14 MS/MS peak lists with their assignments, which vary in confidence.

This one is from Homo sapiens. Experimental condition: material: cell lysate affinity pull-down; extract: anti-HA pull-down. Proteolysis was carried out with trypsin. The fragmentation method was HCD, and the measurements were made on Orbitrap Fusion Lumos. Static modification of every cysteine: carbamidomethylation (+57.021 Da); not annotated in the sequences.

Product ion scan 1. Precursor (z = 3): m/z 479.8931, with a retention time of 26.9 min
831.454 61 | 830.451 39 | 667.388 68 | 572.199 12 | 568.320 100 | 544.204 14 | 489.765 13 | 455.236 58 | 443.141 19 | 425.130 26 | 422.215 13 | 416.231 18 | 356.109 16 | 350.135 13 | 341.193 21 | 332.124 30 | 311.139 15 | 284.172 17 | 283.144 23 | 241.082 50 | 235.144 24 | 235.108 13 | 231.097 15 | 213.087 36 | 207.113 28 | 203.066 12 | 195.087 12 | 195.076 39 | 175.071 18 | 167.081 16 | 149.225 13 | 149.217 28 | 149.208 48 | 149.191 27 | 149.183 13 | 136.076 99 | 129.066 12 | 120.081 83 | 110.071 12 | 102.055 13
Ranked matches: {"EEDSFYVINGHK": 0.99}
PTMs: none
Theoretical neutral mass: 1436.6572 Da
Error: +0.2 ppm
Cleavages seen: 6 of 11
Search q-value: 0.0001
Measured neutral mass: 1436.657 Da
Assigned peaks: 102.055 [a1], 110.071 [imm(H)], 120.081 [imm(F)], 136.076 [imm(Y)], 175.071 [internal DS-CO], 195.087 [internal GH], 203.066 [internal DS], 207.113 [internal SF-CO], 231.097 [a2], 235.108 [internal SF], 241.082 [b2-H2O], 283.144 [internal FY-CO], 284.172 [y2], 311.139 [internal FY], 332.124 [internal DSF-H2O], 341.193 [y3], 350.135 [internal DSF], 356.109 [b3-H2O], 422.215 [internal INGH], 443.141 [b4-H2O], 455.236 [y4], 568.320 [y5], 667.388 [y6], 830.451 [y7]

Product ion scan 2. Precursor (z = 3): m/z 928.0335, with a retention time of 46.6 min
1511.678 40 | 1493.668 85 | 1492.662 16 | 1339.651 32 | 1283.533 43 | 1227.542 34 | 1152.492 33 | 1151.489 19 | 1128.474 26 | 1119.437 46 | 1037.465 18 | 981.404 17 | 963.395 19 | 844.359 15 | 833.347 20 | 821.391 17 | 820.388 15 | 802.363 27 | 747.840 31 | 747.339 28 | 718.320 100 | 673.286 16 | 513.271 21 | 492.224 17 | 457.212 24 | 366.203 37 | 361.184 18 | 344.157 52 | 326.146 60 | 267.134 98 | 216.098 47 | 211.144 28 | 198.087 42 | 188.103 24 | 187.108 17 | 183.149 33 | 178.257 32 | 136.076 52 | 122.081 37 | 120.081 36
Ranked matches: {"EDLEDLEEEEVSDMGNDDPEMGER": 0.90}
PTMs: none
Theoretical neutral mass: 2781.0753 Da
Error: +1.2 ppm
Cleavages seen: 6 of 23
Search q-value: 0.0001
Measured neutral mass: 2781.079 Da
Assigned peaks: 344.157 [y3-NH3], 361.184 [y3], 492.224 [y4], 718.320 [y6], 833.347 [y7], 844.359 [b7], 1119.437 [y10]

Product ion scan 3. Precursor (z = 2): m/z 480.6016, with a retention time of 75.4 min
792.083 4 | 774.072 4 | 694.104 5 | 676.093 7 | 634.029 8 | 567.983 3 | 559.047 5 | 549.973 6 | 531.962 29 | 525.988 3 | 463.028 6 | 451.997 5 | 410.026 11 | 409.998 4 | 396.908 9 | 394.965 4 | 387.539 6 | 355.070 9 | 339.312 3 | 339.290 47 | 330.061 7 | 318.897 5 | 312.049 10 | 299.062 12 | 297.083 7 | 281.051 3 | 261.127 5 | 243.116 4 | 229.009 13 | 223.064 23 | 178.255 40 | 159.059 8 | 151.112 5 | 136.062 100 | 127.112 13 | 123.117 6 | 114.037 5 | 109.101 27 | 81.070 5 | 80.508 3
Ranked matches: none found
Measured neutral mass: 959.189 Da

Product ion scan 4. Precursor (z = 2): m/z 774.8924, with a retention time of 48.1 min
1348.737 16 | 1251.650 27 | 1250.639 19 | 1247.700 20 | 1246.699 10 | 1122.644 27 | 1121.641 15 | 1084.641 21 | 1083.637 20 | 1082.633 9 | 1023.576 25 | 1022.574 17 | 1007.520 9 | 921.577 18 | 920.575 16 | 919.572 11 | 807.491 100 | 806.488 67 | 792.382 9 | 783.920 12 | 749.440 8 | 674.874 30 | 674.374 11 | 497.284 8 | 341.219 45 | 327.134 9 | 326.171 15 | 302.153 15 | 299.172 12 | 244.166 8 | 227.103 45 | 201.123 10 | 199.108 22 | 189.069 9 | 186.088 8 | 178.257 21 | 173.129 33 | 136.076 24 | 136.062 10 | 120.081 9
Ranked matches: unassigned
Measured neutral mass: 1547.770 Da

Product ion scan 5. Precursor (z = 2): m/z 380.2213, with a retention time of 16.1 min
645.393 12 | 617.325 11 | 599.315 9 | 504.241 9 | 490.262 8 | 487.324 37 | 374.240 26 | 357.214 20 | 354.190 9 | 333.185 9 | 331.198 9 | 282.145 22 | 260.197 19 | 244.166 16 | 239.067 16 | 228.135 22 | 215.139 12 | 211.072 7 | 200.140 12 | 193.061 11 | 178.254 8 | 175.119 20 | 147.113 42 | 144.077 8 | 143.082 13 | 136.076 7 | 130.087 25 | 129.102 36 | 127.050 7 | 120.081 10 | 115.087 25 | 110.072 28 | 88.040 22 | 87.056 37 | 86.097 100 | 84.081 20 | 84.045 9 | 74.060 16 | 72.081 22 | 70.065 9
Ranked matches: {"NGTLNIK": 0.90}
PTMs: none
Theoretical neutral mass: 758.4287 Da
Error: -0.8 ppm
Cleavages seen: 5 of 6
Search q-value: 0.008
Measured neutral mass: 758.428 Da
Assigned peaks: 74.060 [imm(T)], 84.081 [imm(K-NH3)], 86.097 [imm(L/I)], 87.056 [a1], 129.102 [y1-H2O], 130.087 [y1-NH3], 144.077 [a2], 147.113 [y1], 200.140 [internal LN-CO], 215.139 [internal TL], 228.135 [internal LN], 244.166 [y4 2+], 260.197 [y2], 357.214 [y3-NH3], 374.240 [y3], 487.324 [y4], 645.393 [y6]

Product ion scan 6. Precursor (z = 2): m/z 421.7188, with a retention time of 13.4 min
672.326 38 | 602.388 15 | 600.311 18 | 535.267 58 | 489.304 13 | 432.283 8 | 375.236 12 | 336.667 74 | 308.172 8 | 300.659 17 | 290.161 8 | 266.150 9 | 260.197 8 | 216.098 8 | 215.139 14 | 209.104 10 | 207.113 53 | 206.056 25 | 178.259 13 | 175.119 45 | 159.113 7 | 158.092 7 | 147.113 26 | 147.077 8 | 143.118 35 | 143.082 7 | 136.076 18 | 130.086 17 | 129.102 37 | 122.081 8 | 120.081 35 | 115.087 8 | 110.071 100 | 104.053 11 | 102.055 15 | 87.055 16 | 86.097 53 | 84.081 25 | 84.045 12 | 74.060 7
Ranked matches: unknown
Measured neutral mass: 841.423 Da

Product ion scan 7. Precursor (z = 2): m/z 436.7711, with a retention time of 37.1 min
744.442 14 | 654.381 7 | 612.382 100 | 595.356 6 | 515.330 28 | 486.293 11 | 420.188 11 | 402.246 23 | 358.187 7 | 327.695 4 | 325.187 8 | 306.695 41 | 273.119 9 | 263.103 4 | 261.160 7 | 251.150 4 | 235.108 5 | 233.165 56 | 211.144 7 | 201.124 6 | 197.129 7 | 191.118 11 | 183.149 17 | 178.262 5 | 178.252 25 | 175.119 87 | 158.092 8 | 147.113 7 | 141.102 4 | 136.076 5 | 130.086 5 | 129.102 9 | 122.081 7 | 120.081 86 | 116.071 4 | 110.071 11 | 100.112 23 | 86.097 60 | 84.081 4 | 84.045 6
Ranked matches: {"FLPLNIR": 0.60}
Measured neutral mass: 871.528 Da
Assigned peaks: 86.097 [imm(L/I)], 120.081 [imm(F)], 158.092 [y1-NH3], 175.119 [y1], 183.149 [internal LP-CO], 211.144 [internal LP], 233.165 [a2], 261.160 [b2], 306.695 [y5 2+], 325.187 [internal PLN], 402.246 [y3], 515.330 [y4], 595.356 [y5-NH3], 612.382 [y5]

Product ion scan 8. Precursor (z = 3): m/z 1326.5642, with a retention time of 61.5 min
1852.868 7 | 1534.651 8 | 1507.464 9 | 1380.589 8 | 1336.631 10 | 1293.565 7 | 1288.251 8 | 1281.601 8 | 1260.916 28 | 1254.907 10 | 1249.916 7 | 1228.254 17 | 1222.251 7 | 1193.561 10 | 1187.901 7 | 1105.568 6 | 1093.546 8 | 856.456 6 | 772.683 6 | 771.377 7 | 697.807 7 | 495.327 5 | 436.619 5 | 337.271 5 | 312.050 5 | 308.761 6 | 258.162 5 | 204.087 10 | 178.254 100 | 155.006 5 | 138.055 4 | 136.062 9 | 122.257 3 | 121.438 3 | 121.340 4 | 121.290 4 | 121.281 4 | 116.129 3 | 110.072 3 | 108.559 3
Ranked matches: no confident match
Measured neutral mass: 3976.671 Da

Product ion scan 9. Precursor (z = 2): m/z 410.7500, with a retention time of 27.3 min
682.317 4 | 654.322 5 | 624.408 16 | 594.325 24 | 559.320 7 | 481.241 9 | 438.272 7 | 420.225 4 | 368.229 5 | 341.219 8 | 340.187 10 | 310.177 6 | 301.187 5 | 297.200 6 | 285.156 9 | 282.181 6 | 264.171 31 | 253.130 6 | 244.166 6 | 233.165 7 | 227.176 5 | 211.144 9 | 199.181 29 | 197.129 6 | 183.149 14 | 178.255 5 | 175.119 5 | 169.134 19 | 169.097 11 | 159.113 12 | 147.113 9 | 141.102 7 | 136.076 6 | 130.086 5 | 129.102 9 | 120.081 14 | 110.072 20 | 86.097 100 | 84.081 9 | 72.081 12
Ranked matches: {"LILGNYK": 0.50}
Measured neutral mass: 819.485 Da
Assigned peaks: 84.081 [imm(K-NH3)], 86.097 [imm(L/I)], 129.102 [y1-H2O], 130.086 [y1-NH3], 136.076 [imm(Y)], 147.113 [y1], 199.181 [a2], 227.176 [b2], 285.156 [internal LGN], 310.177 [y2], 481.241 [y4], 594.325 [y5]

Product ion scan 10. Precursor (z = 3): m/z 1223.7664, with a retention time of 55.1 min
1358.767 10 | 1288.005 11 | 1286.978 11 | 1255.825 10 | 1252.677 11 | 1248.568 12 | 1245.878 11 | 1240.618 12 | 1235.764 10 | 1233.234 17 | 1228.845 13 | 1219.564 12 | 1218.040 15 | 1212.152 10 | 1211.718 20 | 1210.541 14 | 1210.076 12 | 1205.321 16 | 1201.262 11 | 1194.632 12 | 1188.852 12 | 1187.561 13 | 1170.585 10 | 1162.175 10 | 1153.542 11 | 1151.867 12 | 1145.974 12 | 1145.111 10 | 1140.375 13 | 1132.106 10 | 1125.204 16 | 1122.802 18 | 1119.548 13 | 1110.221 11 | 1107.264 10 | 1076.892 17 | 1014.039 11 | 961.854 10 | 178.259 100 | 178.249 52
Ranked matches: not identified
Measured neutral mass: 3668.277 Da

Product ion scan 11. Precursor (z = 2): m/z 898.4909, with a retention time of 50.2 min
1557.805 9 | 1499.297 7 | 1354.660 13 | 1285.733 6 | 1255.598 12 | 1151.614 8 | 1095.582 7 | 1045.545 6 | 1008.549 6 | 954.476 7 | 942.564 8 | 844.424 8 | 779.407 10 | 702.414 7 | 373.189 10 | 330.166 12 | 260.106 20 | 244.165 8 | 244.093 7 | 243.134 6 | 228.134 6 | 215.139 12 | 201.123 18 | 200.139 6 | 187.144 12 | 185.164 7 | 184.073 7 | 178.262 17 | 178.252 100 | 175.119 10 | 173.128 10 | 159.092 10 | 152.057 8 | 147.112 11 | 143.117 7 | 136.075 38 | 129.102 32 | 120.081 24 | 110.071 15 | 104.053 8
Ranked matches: not identified
Measured neutral mass: 1794.967 Da

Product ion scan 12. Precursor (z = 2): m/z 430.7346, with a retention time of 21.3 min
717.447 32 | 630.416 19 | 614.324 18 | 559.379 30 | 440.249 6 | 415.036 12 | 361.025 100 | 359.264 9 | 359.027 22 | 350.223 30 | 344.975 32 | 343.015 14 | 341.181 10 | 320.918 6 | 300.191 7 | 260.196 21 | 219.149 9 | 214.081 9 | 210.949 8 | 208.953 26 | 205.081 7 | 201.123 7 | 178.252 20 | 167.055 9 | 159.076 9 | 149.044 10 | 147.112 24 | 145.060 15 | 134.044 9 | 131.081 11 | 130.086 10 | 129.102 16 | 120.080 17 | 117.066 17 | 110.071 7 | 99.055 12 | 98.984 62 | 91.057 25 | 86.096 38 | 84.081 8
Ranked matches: {"VFGPGVER": 0.50}
Measured neutral mass: 859.455 Da
Assigned peaks: 120.080 [imm(F)], 219.149 [a2], 614.324 [y6]

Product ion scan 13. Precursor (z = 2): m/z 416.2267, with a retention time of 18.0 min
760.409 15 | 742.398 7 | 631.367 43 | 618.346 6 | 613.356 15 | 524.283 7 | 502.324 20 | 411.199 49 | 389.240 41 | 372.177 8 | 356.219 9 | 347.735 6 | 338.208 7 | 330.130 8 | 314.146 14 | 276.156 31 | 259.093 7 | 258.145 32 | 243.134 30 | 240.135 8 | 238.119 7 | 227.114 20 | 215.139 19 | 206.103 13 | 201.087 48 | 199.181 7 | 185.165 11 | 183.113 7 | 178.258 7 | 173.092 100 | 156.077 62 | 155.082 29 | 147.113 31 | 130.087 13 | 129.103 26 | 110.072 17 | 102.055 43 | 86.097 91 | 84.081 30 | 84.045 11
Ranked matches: {"AEEILEK": 0.95}
PTMs: none
Theoretical neutral mass: 830.4385 Da
Error: +0.4 ppm
Cleavages seen: 6 of 6
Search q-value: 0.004
Measured neutral mass: 830.439 Da
Assigned peaks: 84.045 [imm(E-H2O)], 84.081 [imm(K-NH3)], 86.097 [imm(L/I)], 102.055 [imm(E)], 129.103 [y1-H2O], 130.087 [y1-NH3], 147.113 [y1], 173.092 [a2], 201.087 [b2], 215.139 [internal EI-CO], 243.134 [internal EI], 258.145 [y2-H2O], 259.093 [internal EE], 276.156 [y2], 330.130 [b3], 338.208 [internal EIL-H2O], 356.219 [internal EIL], 372.177 [internal EEI], 389.240 [y3], 502.324 [y4], 613.356 [y5-H2O], 631.367 [y5], 742.398 [y6-H2O], 760.409 [y6]

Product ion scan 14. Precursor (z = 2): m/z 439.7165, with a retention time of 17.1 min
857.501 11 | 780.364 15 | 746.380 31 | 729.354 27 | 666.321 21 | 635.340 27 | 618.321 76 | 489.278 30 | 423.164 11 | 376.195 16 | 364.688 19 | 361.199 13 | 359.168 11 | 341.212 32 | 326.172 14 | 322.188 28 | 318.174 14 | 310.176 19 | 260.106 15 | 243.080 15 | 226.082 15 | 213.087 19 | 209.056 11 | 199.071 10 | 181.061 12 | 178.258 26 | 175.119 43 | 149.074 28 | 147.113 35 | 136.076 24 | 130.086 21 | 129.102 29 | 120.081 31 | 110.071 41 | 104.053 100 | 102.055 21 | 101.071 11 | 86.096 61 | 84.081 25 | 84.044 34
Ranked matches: {"ENPDIYK": 0.45}
Measured neutral mass: 877.418 Da
Assigned peaks: 84.044 [imm(E-H2O)], 84.081 [imm(K-NH3)], 86.096 [imm(L/I)], 102.055 [a1], 129.102 [y1-H2O], 130.086 [y1-NH3], 136.076 [imm(Y)], 147.113 [y1], 226.082 [b2-H2O], 310.176 [y2], 318.174 [y5 2+], 326.172 [internal PDI], 618.321 [y5-NH3], 635.340 [y5]